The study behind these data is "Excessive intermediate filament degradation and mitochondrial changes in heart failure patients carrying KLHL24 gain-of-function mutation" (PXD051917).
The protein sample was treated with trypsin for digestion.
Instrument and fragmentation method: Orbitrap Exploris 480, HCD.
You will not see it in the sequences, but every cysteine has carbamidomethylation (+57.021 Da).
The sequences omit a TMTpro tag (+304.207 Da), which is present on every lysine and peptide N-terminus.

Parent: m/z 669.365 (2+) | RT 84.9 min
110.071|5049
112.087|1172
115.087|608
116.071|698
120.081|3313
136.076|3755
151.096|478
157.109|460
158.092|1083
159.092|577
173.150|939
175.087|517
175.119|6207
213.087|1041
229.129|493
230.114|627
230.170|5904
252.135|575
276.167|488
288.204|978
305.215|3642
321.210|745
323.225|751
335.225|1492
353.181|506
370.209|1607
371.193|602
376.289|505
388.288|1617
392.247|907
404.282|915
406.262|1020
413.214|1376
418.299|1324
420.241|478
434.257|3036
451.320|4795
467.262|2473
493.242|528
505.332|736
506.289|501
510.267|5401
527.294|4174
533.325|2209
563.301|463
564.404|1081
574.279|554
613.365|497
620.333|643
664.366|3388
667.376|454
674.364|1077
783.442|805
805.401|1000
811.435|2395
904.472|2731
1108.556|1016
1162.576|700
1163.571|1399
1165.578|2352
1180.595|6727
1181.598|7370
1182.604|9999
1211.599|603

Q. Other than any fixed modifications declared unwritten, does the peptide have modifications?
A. None to report.

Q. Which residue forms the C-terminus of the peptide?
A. R = arginine.

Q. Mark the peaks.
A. 175.119 (y_1), 276.167 (y_2), 527.294 (y_5), 674.364 (y_6), 805.401 (y_7), 904.472 (y_8), 434.257 (b_1), 533.325 (b_2), 664.366 (b_3), 811.435 (b_4), 157.109 (y_1-18), 158.092 (y_1-17), 413.214 (y_4-17), 510.267 (y_5-17), 406.262 (a_1), 505.332 (a_2), 783.442 (a_4), 252.135 (PPG internal), 353.181 (PPGT internal), 112.087 (imm. R-17), 120.081 (imm. F), 305.215 (intact tag)

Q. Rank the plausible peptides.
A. EVMFPPGTR
Confidence in the match: confident, 99%

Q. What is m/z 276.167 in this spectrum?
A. The m/z 276.167 peak is y_2, meaning the last 2 residues (TR), charge 1+.